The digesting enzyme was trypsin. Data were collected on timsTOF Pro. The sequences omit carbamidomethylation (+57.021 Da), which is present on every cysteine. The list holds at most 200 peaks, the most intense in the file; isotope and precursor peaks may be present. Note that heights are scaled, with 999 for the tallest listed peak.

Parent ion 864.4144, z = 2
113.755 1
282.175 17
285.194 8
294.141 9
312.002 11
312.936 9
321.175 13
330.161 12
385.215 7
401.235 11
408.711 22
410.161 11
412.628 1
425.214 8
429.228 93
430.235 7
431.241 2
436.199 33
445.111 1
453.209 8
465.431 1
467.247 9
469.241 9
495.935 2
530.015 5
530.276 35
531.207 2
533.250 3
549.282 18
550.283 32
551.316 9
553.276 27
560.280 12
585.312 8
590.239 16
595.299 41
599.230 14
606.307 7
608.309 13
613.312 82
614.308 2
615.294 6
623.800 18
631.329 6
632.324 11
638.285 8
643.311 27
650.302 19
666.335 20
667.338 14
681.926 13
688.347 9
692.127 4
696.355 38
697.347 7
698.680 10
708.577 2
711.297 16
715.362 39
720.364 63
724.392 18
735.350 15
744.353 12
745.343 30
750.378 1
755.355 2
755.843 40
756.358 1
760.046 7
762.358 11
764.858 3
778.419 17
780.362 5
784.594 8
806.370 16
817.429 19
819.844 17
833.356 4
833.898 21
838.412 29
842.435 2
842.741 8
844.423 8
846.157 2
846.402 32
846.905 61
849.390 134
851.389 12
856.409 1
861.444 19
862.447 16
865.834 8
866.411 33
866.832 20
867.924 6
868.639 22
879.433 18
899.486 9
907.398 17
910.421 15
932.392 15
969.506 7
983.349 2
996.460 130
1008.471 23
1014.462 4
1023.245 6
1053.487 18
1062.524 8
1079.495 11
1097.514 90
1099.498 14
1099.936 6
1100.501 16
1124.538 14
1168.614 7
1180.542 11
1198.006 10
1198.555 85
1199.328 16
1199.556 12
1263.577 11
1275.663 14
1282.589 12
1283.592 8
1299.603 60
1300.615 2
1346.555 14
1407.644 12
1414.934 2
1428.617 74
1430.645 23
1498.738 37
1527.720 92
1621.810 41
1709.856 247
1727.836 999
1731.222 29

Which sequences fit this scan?
VTVETTTFENGLDSSK - near certain

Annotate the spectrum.
- y3, 321.175
- y4, 436.199
- y5, 549.282
- y6, 606.307
- y7, 720.364
- y8, 849.390
- y9, 996.460
- y10, 1097.514
- y11, 1198.555
- y12, 1299.603
- y12²⁺, 650.302
- y13, 1428.617
- y14, 1527.720
- b4, 429.228
- b5, 530.276
- b6, 631.329
- b8, 879.433
- b9, 1008.471
- b13, 1407.644
- y10-H2O, 1079.495
- y11-H2O, 1180.542
- y12-NH3, 1282.589
- y14-H2O²⁺, 755.355
- y14-NH3²⁺, 755.843
- y15-NH3²⁺, 806.370
- b3-H2O, 282.175
- b6-H2O, 613.312
- b8-H2O, 861.444
- a4, 401.235
- int(TVE), 330.161
- b4 iso1, 430.235
- b4 iso2, 431.241
- b8-H2O iso1, 862.447
- y11 iso1, 1199.556
- y12-NH3 iso1, 1283.592
- y12 iso1, 1300.615

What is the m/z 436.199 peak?
At m/z 436.199 the ion is y4, which denotes the last 4 residues (DSSK), charge 1+.

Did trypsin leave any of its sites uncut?
No site was missed.